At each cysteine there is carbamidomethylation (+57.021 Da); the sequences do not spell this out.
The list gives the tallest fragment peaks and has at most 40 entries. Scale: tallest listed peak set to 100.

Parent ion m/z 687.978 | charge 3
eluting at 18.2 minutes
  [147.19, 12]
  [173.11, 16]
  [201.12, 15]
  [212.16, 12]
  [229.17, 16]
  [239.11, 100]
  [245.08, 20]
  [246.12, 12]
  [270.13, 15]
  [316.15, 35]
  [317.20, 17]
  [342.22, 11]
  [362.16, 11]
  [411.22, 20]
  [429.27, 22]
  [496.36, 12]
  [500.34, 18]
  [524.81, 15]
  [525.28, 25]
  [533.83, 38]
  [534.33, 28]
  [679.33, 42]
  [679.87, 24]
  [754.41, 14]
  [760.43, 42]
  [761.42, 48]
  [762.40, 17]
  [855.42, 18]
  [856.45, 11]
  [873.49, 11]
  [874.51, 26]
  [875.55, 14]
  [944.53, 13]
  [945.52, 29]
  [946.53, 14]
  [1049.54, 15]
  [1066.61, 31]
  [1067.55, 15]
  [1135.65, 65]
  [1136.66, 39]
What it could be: {"ATDYTVETDPNTEESYVK": "90%"}
Modified residues: none; Chemical formula: C88H132N20O37; Matched intensity: 25%; Backbone bonds with an ion: 6 of 17; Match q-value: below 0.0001; Source protein: Uncharacterized protein (Nmar_0478, A9A188); Location: 473-490; Species: Nitrosopumilus maritimus; Precursor neutral mass: 2060.912 Da; Residues the ladder does not order: A1-T2, D3-D9, P10-N11, S15-V17
Peak labels: y1 (147.19); b2 (173.11); y2-NH3 (229.17); b3-H2O (270.13); y4 (496.36); y9-H2O(2+) (524.81); y9(2+) (533.83); y6 (754.41); y7 (855.42); y7 M+1 (856.45); y16(2+) (945.52); y9 (1066.61); y9 M+1 (1067.55)

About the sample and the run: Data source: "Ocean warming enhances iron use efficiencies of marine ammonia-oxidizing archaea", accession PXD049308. Sample source (organism): Nitrosopumilus maritimus SCM1. Sample conditions: strain: SCM1; material: whole cells; medium: trace metal clean medium with 1 mM ammonia. The proteins were cleaved with trypsin. Acquisition was done on Orbitrap Fusion. Expect fragment mass errors of up to 0.5 m/z.